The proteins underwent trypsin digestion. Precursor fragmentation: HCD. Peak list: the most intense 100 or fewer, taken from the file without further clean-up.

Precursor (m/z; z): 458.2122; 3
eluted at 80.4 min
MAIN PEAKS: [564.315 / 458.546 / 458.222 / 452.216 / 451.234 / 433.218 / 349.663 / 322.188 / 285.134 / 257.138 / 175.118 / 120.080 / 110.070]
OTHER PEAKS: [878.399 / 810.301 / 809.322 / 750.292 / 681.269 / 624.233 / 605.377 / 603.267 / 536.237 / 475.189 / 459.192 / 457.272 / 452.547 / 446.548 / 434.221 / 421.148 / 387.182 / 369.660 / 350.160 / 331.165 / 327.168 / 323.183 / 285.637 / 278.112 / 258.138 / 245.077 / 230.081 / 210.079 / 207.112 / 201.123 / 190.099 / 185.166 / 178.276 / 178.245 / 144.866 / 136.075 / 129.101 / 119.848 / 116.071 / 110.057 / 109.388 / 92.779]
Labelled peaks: 110.07 immonium H | 120.08 immonium F | 175.12 y1 | 257.14 a2 | 258.14 a2 isotope | 285.13 b2 | 322.19 y2 | 433.22 y3-18 | 434.22 y3-18 isotope | 451.23 y3 | 452.22 precursor-18^3 | 452.55 precursor-18^3 isotope | 536.24 y9-17^2 | 564.32 y4 | 624.23 b5 | 681.27 b6 | 809.32 b7
Suggested sequence: HFSVEGQLEFR, carrying an aluminium ion in place of three protons (+23.958 Da) at an undetermined site
Estimated probability: 90%